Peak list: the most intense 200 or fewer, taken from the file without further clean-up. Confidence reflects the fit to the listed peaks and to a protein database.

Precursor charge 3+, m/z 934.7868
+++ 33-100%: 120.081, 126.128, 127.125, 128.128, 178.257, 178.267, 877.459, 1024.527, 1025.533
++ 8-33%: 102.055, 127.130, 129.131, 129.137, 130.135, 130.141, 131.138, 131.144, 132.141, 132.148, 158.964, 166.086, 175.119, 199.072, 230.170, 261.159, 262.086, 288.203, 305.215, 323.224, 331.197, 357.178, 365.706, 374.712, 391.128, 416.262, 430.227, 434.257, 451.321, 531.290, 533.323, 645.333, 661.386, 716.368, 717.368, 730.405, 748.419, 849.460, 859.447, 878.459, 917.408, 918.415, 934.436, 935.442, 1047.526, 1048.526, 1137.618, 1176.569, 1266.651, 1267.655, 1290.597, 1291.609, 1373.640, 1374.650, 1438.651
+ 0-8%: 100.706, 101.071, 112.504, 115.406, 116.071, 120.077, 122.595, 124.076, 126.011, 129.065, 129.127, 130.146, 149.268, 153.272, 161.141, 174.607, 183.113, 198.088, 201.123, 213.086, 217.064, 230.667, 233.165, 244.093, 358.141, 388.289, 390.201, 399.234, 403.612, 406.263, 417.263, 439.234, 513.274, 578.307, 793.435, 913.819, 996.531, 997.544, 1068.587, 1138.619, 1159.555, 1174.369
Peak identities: y1 +R (175.119), y2 +I (288.203), y3 +Q (416.262), y4 +D (531.290), y5 +N (645.333), y6 +A (716.368), y8 +IW[+31.9898] (1047.526), y9 +E (1176.569), y10 +N (1290.597), b1 +[+304.2071]-E (434.257), b2 +V (533.323), b3 +Q (661.386), b4 +S (748.419), b5 +E (877.459), b6 +F (1024.527), b7 +I (1137.618), b8 +E (1266.651), y3-NH3 (399.234), y4-H2O (513.274), y7-NH3 (917.408), y11-CH4SO (1373.640), b4-H2O (730.405), b5-H2O (859.447), a1 (406.263), a5 (849.460), a6 (996.531), FI-CO internal (233.165), NE internal (244.093), FI internal (261.159), M[+15.9949]N internal (262.086), NEI internal (357.178), EFI internal (390.201), M[+15.9949]NE internal (391.128), immonium Q (101.071), immonium E (102.055), immonium F (120.081), whole tag (305.215), tag reporter (126.128), tag reporter (127.125), tag reporter (127.130), tag reporter (128.128), tag reporter (129.127), tag reporter (129.131), tag reporter (129.137), tag reporter (130.135), tag reporter (130.141), tag reporter (130.146), tag reporter (131.138), tag reporter (131.144), tag reporter (132.141), tag reporter (132.148), y3 M+1 (417.263), y6 M+1 (717.368), b5 M+1 (878.459), y7-NH3 M+1 (918.415), b6 M+1 (1025.533), y8 M+1 (1048.526), b7 M+1 (1138.619), b8 M+1 (1267.655), y10 M+1 (1291.609), y11-CH4SO M+1 (1374.650)
Best hit: [+304.2071]-EVQSEFIEVM[+15.9949]NEIW[+31.9898]ANDQIR
ID confidence: 0.90
Also possible: nothing close
PTMs: a TMTpro tag on the N-terminus, oxidation on M10 and dioxidation on W14 | Precursor mass error: -4.2 ppm | Protein match: Trifunctional enzyme subunit alpha, mitochondrial (Hadha, Q8BMS1) | Residues: 67-86 | Taxon: Mus musculus | Order not shown by the fragments: V9-M10, I13-W14

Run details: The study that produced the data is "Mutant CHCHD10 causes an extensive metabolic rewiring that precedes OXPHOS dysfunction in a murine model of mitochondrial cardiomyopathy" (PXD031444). organism=Mus musculus. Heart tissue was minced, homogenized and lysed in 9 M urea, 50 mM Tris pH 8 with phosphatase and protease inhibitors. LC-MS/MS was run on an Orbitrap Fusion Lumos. Conditions of this sample: material: heart. Enzyme used for proteolysis: trypsin. Tandem mass spectra were obtained on Orbitrap Fusion Lumos by means of HCD fragmentation.